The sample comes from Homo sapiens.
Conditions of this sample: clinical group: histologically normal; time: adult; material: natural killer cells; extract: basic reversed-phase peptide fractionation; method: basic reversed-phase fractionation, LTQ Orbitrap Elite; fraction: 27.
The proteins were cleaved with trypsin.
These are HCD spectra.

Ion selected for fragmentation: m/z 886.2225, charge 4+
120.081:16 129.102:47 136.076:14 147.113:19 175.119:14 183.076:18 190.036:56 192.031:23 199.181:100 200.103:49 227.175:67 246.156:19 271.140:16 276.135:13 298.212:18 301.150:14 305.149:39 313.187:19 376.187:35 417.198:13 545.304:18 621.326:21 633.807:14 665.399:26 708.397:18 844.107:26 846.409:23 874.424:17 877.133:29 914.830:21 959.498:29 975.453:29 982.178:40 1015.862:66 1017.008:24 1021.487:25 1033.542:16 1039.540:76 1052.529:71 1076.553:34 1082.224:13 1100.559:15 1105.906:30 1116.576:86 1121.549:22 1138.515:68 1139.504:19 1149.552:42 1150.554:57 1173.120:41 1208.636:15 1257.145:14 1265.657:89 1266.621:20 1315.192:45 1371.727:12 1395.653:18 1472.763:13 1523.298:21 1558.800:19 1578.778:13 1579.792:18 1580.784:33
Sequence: ILAQATSDLVNAIKADAEGESDLENSRKLLSAAK
Match confidence: 0.90
Matched intensity: 60%
Bonds covered: 16 of 33
Protein: Talin-1 (TLN1, Q9Y490)
Protein positions: 828-861
Peaks accounted for:
120.081 16 none
129.102 47 y1-H2O
136.076 14 none
147.113 19 y1
175.119 14 none
183.076 18 none
190.036 56 none
192.031 23 none
199.181 100 a2
200.103 49 int(AQ)
227.175 67 b2
246.156 19 none
271.140 16 int(AQA)
276.135 13 none
298.212 18 b3
301.150 14 int(QAT)
305.149 39 none
313.187 19 int(LAQ)
376.187 35 none
417.198 13 int(TSDL)
545.304 18 none
621.326 21 none
633.807 14 none
665.399 26 y12(2+)
708.397 18 none
844.107 26 y24(3+)
846.409 23 none
874.424 17 none
877.133 29 y25(3+)
914.830 21 y26(3+)
959.498 29 y18(2+)
975.453 29 none
982.178 40 y28(3+)
1015.862 66 y29(3+)
1017.008 24 y19(2+)
1021.487 25 none
1033.542 16 none
1039.540 76 y30(3+)
1052.529 71 y20(2+)
1076.553 34 none
1082.224 13 y31(3+)
1100.559 15 none
1105.906 30 y32(3+)
1116.576 86 y21(2+)
1121.549 22 none
1138.515 68 none
1139.504 19 none
1149.552 42 none
1150.554 57 none
1173.120 41 y22(2+)
1208.636 15 y23(2+)
1257.145 14 y24-NH3(2+)
1265.657 89 y24(2+)
1266.621 20 none
1315.192 45 y25(2+)
1371.727 12 y26(2+)
1395.653 18 none
1472.763 13 y28(2+)
1523.298 21 y29(2+)
1558.800 19 y30(2+)
1578.778 13 none
1579.792 18 none
1580.784 33 none